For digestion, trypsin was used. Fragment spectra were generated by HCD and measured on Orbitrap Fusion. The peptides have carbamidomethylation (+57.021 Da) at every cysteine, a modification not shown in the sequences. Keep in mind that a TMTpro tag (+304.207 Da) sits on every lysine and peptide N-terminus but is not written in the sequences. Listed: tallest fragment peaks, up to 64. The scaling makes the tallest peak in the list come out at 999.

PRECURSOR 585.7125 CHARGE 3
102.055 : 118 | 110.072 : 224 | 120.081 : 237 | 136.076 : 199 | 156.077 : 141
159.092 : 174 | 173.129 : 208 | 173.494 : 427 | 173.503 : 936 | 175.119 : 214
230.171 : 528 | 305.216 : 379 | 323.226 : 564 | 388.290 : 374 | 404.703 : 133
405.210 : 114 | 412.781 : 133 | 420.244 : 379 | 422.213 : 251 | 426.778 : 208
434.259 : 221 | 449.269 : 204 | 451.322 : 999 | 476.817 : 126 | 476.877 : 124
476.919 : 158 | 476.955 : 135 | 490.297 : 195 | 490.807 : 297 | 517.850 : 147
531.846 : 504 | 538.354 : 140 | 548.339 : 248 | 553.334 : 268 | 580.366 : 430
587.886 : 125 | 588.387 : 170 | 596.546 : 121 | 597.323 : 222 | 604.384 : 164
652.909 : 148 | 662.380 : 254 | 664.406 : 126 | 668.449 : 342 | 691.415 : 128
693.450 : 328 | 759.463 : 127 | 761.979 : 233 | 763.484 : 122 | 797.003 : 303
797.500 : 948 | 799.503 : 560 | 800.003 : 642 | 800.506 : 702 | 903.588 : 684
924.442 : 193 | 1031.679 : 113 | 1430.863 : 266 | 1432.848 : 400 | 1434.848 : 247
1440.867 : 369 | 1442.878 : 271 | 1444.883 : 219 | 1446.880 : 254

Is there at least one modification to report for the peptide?
No.

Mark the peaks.
451.322 -> y1; 580.366 -> y2; 693.450 -> y3; 903.588 -> y5; 668.449 -> y6^2; 420.244 -> b1; 426.778 -> b2^2; 531.846 -> b4^2; 588.387 -> b5^2; 652.909 -> b6^2; 102.055 -> E immonium; 305.216 -> whole tag

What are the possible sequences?
  DKLPLEK (confidence 95%)

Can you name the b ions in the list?
b1, b2, b4, b5 and b6.

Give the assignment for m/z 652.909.
Ion: b6^2. m/z: 652.909. Corresponds to the first 6 residues (DKLPLE), charge 2+.

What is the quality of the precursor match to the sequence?
We calculate m/z 585.7114, so the error is +1.9 ppm.

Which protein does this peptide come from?
Histone acetyltransferase KAT2B (Kat2b, Q9JHD1), residues 314 to 320.